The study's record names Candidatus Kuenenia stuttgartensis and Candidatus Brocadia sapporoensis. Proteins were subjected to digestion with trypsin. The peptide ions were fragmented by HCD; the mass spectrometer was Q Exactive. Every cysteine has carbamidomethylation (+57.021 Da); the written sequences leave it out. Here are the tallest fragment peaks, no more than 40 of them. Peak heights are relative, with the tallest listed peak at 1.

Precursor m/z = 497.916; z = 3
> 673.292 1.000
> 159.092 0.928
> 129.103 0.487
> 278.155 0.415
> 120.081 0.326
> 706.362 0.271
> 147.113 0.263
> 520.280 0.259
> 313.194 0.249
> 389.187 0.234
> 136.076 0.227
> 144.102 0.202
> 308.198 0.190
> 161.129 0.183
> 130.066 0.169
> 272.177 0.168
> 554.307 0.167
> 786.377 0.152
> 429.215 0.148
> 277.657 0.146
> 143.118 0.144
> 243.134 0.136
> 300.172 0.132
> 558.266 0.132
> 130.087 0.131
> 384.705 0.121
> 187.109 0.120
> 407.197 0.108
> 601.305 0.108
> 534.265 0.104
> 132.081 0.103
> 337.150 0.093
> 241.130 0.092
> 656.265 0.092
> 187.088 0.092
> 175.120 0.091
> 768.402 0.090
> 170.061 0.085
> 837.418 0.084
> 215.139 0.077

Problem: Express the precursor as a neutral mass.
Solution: 1490.726 Da, which is the difference m/z − 1.00728 multiplied by 3.

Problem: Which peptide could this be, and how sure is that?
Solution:
1) TREGNDLWLEMK (confident)

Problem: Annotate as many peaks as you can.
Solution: 673.292 (b6); 159.092 (imm W); 129.103 (y1-18); 278.155 (y2); 706.362 (y5); 147.113 (y1); 520.280 (y4); 389.187 (y3-18); 272.177 (int LW-28); 786.377 (b7); 429.215 (int WLE); 243.134 (int LE); 300.172 (int LW); 558.266 (b5); 130.087 (y1-17); 407.197 (y3); 534.265 (b9-18^2); 337.150 (b6^2); 241.130 (b2-17); 656.265 (b6-17); 215.139 (int LE-28)

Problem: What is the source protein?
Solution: ATP synthase subunit beta (atpD, Q1Q3H0, Kuenenia stuttgartiensis), residues 192 to 203 (shared; other genes: 1).